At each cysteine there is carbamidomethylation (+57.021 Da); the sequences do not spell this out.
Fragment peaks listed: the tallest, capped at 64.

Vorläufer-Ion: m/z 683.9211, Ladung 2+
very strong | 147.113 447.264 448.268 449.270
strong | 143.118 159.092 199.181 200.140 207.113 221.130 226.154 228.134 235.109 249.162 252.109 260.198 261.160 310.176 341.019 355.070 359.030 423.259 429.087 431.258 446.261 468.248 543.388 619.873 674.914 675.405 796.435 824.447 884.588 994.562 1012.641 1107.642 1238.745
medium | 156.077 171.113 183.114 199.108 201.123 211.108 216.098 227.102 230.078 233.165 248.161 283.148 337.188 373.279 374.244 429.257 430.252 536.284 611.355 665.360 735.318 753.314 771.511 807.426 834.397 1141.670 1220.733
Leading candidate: KPEQLIDLGLIK [99%]
Formula: C63H111N15O18
Precursor mass error: +3.3 ppm
Residues whose order the peaks leave open: I6-D7, L8-G9
Explained peaks:
147.11 y_1
226.15 b_2
260.20 y_2
337.19 b_3-H2O
373.28 y_3
468.25 int. PEQL
543.39 y_5
611.36 y_11-NH3(2+)
619.87 y_11(2+)
674.91 precursor-H2O(2+)
675.41 precursor-NH3(2+)
771.51 y_7
807.43 b_7-NH3
824.45 b_7
884.59 y_8
994.56 b_9
1012.64 y_9
1107.64 b_10
1141.67 y_10
1220.73 b_11
1238.75 y_11

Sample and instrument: Conditions of this sample: organism: Plasmodium falciparum; strain: NF54; extract: streptavidin pull-down of biotinylated proteins; method: nanoLC-MS/MS Orbitrap Exploris 480 DDA positive mode. Digestion: trypsin. The method of fragmentation was HCD.